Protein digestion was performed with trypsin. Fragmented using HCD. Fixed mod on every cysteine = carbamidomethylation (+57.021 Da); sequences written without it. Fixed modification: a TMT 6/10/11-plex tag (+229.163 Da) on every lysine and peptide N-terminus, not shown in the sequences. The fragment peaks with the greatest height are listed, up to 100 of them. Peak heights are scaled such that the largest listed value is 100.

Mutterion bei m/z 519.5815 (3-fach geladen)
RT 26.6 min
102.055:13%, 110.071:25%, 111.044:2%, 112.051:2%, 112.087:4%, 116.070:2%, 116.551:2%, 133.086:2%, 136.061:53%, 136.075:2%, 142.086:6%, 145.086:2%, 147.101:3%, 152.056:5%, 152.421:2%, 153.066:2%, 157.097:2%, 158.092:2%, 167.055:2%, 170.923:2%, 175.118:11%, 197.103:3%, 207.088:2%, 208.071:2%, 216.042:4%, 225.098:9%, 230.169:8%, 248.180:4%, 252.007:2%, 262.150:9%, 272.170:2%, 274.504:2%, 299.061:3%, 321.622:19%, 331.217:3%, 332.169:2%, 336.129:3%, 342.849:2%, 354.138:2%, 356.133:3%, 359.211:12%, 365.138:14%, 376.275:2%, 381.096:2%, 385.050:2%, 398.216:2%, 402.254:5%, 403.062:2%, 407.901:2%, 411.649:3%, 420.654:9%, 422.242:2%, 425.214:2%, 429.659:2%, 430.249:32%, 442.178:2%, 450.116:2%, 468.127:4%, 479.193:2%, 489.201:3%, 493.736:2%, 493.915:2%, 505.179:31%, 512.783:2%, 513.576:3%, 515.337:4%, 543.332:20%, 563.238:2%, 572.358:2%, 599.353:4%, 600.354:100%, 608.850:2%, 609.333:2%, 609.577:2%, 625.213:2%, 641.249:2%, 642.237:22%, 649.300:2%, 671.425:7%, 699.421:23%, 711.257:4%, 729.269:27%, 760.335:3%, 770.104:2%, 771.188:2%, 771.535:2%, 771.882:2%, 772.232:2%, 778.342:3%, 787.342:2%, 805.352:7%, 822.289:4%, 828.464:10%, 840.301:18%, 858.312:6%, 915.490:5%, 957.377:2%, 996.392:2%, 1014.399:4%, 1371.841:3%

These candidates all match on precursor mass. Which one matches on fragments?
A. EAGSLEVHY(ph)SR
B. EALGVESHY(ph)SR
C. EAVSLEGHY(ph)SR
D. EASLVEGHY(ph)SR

Best fit: B
Totals of matched b and y ions: 8 for A, 19 for B, 8 for C and 8 for D.

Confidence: high, 99%
Ions assigned:
mz,ion
600.354,b4
430.249,b2
505.179,y3
729.269,y5
110.071,H immonium
699.421,b5
642.237,y4
543.332,b3
321.622,y4 2+
840.301,y6-H2O
365.138,y5 2+
102.055,E immonium
359.211,b1
175.118,y1
828.464,b6
225.098,internal-SH
262.150,y2
420.654,y6-H2O 2+
230.169,intact tag
671.425,a5
858.312,y6
915.490,b7
402.254,a2
711.257,y5-H2O
1014.399,y8
468.127,internal-SHY(ph)
515.337,a3
112.087,R-NH3 immonium
216.042,Y(ph) immonium
336.129,internal-ESH-H2O
356.133,y5-H2O 2+
513.576,prec-H2O 3+
331.217,a1
197.103,internal-SH-CO
381.096,internal-HY(ph)
429.659,y6 2+
996.392,y8-H2O
479.193,y7 2+
957.377,y7
450.116,internal-SHY(ph)-H2O
625.213,y4-NH3
572.358,a4
207.088,internal-SH-H2O
136.075,Y immonium
354.138,internal-ESH
158.092,y1-NH3
157.097,internal-GV